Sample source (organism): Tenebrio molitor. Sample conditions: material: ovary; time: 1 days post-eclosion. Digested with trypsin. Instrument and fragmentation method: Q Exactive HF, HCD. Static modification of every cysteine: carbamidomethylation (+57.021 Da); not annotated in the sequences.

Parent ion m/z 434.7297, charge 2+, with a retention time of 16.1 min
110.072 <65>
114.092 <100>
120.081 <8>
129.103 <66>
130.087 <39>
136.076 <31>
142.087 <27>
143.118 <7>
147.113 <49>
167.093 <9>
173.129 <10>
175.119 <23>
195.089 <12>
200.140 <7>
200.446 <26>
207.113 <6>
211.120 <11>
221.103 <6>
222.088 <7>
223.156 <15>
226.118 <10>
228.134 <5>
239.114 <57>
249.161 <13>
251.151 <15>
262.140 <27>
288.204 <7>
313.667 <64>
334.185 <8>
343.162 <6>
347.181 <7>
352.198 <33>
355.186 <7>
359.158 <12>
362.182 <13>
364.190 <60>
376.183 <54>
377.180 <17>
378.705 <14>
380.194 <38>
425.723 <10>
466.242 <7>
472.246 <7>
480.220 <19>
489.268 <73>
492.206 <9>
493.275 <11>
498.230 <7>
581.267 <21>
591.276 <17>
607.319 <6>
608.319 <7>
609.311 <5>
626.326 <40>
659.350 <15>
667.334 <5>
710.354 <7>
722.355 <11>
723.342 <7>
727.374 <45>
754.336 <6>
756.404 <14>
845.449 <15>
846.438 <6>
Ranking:
#1 (ac)-VTHINDK - confident
Mods: acetylation on the N-terminus
Error: -0.2 ppm
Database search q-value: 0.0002
Precursor neutral mass: 867.445 Da
Assignments: [(147.11, "y1"), (262.14, "y2"), (376.18, "y3"), (489.27, "y4"), (626.33, "y5"), (313.67, "y5²⁺"), (727.37, "y6"), (364.19, "y6²⁺"), (142.09, "b1"), (380.19, "b3"), (493.28, "b4"), (607.32, "b5"), (722.36, "b6"), (129.10, "y1-H2O"), (130.09, "y1-NH3"), (359.16, "y3-NH3"), (608.32, "y5-H2O"), (710.35, "y6-NH3"), (355.19, "y6-H2O²⁺"), (362.18, "b3-H2O"), (114.09, "a1"), (352.20, "a3"), (425.72, "parent-H2O²⁺"), (200.14, "internal IN-CO"), (211.12, "internal TH-CO"), (221.10, "internal TH-H2O"), (223.16, "internal HI-CO"), (228.13, "internal IN"), (239.11, "internal TH"), (251.15, "internal HI"), (343.16, "internal IND"), (466.24, "internal THIN"), (480.22, "internal HIND"), (110.07, "Imm-H")]